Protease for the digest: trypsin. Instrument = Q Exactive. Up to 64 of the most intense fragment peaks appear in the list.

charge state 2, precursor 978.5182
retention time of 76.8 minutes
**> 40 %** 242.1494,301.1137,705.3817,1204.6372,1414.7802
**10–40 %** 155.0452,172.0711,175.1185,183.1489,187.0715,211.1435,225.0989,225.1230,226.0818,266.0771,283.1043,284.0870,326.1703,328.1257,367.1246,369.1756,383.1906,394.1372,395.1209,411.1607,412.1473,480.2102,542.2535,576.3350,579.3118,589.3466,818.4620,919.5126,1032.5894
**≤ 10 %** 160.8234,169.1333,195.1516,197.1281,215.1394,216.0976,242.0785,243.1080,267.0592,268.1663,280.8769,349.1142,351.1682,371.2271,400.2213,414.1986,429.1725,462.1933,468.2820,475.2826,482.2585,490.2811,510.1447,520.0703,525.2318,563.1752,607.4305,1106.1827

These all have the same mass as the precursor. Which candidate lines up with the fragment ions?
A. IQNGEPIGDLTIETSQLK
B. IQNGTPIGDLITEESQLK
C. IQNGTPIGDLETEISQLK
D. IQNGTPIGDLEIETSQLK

A; IQNGEPIGDLTIETSQLK.

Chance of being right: 0.99
Assigned peaks: b2-17 = 225.1230, b2 = 242.1494, internal-PIG = 268.1663, internal-NGE-18 = 283.1043, internal-NGE = 301.1137, y3-17 = 371.2271, internal-PIGD = 383.1906, internal-QNGE = 429.1725, y4 = 475.2826, b5-17 = 525.2318, b5 = 542.2535, y5 = 576.3350, y6 = 705.3817, y7 = 818.4620, y8 = 919.5126, y9 = 1032.5894, y11 = 1204.6372, y13 = 1414.7802